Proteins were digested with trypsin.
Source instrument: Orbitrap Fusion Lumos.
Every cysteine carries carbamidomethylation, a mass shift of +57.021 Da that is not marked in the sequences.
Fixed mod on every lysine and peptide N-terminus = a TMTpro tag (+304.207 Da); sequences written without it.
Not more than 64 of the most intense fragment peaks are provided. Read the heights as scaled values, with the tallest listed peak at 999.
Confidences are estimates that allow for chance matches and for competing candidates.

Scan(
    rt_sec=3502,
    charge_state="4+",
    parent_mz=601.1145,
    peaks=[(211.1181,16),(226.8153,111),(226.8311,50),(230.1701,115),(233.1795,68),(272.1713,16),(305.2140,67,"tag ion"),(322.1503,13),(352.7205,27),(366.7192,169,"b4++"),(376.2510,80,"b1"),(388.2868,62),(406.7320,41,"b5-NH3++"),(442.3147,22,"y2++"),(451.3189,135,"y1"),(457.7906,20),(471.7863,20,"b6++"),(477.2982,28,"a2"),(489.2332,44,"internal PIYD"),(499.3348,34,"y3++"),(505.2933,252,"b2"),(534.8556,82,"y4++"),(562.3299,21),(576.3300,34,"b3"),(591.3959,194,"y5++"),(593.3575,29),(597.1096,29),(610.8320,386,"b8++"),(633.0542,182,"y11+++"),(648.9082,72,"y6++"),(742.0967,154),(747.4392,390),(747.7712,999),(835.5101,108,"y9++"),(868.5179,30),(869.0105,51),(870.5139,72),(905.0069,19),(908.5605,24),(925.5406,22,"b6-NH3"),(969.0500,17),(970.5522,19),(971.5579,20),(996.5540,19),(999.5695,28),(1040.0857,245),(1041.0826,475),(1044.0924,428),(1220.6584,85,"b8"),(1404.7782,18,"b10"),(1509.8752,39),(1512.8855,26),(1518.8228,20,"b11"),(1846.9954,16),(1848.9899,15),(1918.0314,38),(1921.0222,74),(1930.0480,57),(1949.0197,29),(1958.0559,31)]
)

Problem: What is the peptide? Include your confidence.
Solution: AEARPIYDIANKK (very strong, 99%)

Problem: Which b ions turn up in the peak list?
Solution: b1, b2, b3, b4, b6, b8, b10 and b11.